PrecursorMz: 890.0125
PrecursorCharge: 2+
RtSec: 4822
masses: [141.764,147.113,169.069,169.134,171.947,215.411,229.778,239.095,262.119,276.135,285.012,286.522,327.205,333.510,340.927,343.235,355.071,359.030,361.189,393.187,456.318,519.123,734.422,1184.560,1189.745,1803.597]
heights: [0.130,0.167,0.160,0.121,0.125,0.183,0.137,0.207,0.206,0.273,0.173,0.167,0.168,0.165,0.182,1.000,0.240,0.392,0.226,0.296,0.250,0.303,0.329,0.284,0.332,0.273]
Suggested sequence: GGFQSIIFLAAFAIPVK - strong
Mass error: -1.5 ppm
Matched intensity: 34%
Bond coverage: 5 of 16
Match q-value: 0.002
Residues whose order the peaks leave open: G1-F3, Q4-I6, I7-A13, P15-V16
Identified fragments:
147.113 → y1
262.119 → b3
343.235 → y3
361.189 → internal-AAFA
456.318 → y4
1189.745 → y11

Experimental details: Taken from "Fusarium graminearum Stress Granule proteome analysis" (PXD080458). The sample material stems from Fusarium graminearum. Conditions of this sample: extract: stress granule-enriched fraction. Digestion protease: trypsin. Instrument | Q Exactive.